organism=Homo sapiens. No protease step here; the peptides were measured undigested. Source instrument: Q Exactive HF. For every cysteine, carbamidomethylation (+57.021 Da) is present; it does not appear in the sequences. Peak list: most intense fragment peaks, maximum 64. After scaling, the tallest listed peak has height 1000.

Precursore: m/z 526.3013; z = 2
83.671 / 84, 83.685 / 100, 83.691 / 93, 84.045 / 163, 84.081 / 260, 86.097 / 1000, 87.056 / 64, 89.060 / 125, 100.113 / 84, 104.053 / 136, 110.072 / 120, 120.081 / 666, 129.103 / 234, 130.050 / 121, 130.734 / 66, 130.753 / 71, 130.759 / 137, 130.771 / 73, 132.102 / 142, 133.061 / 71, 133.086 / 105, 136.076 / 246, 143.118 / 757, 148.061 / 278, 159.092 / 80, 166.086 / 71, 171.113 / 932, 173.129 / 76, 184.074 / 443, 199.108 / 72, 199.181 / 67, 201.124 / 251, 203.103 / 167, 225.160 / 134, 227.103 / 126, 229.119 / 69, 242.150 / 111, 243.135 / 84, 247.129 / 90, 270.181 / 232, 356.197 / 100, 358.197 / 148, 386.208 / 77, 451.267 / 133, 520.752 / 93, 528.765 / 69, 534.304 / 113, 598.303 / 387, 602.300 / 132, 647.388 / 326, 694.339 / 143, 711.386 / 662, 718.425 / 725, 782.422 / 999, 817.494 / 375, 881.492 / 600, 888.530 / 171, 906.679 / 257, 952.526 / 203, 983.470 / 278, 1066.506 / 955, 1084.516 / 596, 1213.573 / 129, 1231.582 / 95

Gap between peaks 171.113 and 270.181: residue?
Gap: 99.068 | Match: valine (V) | Residue mass: 99.068

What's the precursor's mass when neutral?
Taking the proton mass 1.00728 off the m/z and then multiplying by 2 gives 1050.588 Da.

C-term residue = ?
Leucine or isoleucine, i.e. L/I.

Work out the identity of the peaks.
132.102 -> y1 | 451.267 -> y3 | 598.303 -> y4 | 711.386 -> y5 | 356.197 -> y5++ | 782.422 -> y6 | 881.492 -> y7 | 952.526 -> y8 | 171.113 -> b2 | 270.181 -> b3 | 534.304 -> y4-CH4SO | 647.388 -> y5-CH4SO | 718.425 -> y6-CH4SO | 817.494 -> y7-CH4SO | 888.530 -> y8-CH4SO | 143.118 -> a2 | 242.150 -> int. AVA | 86.097 -> Imm-L/I | 104.053 -> Imm-M | 136.076 -> Imm-Y

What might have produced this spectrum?
VAVALM(ox)YRL (prob. 99%)

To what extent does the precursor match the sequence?
The deviation from the calculated m/z of 526.3021 is -1.5 ppm.

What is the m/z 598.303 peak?
That's y4 at m/z 598.303, in other words the last 4 residues (MYRL), charge 1+.